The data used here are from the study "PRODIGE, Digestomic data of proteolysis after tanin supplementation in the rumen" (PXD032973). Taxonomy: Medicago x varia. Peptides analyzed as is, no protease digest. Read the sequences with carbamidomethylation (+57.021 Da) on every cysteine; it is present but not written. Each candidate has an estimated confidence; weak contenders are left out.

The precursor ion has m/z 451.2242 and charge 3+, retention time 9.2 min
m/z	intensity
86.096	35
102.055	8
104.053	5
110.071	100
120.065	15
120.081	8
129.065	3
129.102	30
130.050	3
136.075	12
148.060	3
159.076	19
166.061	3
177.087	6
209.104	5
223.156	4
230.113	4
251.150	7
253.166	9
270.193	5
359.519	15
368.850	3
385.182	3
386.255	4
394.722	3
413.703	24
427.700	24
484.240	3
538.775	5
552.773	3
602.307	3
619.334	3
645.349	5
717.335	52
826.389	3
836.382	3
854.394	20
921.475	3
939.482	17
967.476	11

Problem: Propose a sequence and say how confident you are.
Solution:
- LRMSGGDHIHAGT, 99%

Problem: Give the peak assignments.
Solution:
y1: 120.07
y2: 177.09
y4: 385.18
b2: 270.19
b6: 602.31
b7: 717.34
b8: 854.39
b8²⁺: 427.70
b9: 967.48
b9²⁺: 484.24
b10²⁺: 552.77
y1-H2O: 102.06
y2-H2O: 159.08
y3-H2O: 230.11
b2-NH3: 253.17
b8-H2O: 836.38
a9: 939.48
int. AG: 129.07
int. HA: 209.10
int. HI-CO: 223.16
int. HI: 251.15
imm(L/I): 86.10
imm(M): 104.05
imm(H): 110.07